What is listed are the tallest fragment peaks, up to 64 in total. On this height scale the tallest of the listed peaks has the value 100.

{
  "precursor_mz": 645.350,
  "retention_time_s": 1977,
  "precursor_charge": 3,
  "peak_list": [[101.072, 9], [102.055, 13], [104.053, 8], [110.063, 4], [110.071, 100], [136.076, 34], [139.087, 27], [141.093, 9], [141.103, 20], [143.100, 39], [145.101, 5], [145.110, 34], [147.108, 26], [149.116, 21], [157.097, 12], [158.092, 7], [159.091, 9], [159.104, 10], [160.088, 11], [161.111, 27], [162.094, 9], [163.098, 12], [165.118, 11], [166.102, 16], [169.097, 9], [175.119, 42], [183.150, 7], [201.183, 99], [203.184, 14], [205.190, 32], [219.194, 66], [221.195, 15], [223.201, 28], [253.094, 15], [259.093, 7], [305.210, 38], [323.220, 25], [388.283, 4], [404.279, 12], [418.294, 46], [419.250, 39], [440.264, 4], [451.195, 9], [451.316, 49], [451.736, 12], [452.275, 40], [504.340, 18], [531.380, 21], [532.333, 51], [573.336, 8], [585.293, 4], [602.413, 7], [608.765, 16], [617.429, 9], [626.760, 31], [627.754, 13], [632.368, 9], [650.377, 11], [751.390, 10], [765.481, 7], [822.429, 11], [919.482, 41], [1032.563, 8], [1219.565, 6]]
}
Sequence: (+304.21)-FPTHDLPAFLQMGR
Match confidence: fairly high, 90%
Alternatives: none in contention
Mods: an iTRAQ 8-plex tag on the N-terminus
Explained intensity: 26%
Protein's organism: Acanthochromis polyacanthus
Measured neutral mass: 1933.028 Da
Order not fixed by the main ion series: P2-T3, H4-D5, F9-G13
Fragment matches:
101.072 → immonium Q
104.053 → immonium M
110.071 → immonium H
158.092 → y1-17
175.119 → y1
305.210 → intact tag
451.195 → PTHD internal
451.736 → b5^2
452.275 → b1
632.368 → b3-18
650.377 → b3
751.390 → y6
822.429 → y7
919.482 → y8
1032.563 → y9

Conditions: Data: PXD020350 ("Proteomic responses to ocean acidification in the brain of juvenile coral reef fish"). Sample: Acanthochromis polyacanthus. Experimental condition: material: whole brain; time: juvenile, 5 weeks old; extract: protein, tryptic peptides, SCX fractionated; mixed channels: control and elevated CO2 (short-term, long-term, inter-generational) for sensitive and tolerant parental phenotypes. Protease used: trypsin. Which instrument? Q Exactive HF.